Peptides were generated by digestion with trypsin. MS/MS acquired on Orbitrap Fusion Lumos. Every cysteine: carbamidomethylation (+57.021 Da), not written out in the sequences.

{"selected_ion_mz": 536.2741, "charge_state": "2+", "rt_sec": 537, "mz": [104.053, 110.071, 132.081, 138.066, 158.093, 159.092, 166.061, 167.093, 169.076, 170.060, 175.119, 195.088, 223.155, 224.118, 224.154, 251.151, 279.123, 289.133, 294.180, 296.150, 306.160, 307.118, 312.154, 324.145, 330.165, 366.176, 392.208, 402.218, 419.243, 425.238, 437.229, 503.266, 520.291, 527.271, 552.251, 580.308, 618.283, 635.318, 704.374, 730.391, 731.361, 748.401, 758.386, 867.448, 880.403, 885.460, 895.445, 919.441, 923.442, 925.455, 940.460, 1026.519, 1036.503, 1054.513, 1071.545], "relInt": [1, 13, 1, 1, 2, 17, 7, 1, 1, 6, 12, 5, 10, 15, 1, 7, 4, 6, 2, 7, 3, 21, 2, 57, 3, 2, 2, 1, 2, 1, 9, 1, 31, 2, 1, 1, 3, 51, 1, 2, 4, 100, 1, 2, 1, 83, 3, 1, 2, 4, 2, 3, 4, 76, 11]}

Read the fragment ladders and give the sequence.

The precursor sits at m/z 536.2741 with charge 2+, so the neutral mass is 1070.534 Da.

y ions read from the C-terminal end; the starting point is water plus a proton (19.018):
y1 175.119: +156.101 = R
y2 306.160: +131.041 = M
y3 419.243: +113.083 = L/I
y4 520.291: +101.048 = T
y5 635.318: +115.027 = D
y6 748.401: +113.083 = L/I
y7 885.460: +137.059 = H
Spacing between the final y ion and MH+: 186.08 = W

We read the b series from the N-terminus, starting from a proton (1.007):
b2 324.145: +323.138 = a gap, perhaps H + W
b3 437.229: +113.084 = L/I
b4 552.251: +115.022 = D

The assignment is WHIDTIMR, and calculation gives its mass as 1070.533 Da. These steps cannot tell L from I.

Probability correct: 99%
Peaks accounted for: 104.053 = immonium M; 110.071 = immonium H; 158.093 = y1-NH3; 159.092 = immonium W; 175.119 = y1; 223.155 = internal-HI-CO; 251.151 = internal-HI; 289.133 = y2-NH3; 296.150 = a2; 306.160 = y2; 312.154 = internal-IDT-H2O; 324.145 = b2; 330.165 = internal-IDT; 366.176 = internal-HID; 402.218 = y3-NH3; 419.243 = y3; 437.229 = b3; 503.266 = y4-NH3; 520.291 = y4; 527.271 = p-H2O++; 552.251 = b4; 635.318 = y5; 730.391 = y6-H2O; 748.401 = y6; 867.448 = y7-H2O; 885.460 = y7; 1071.545 = p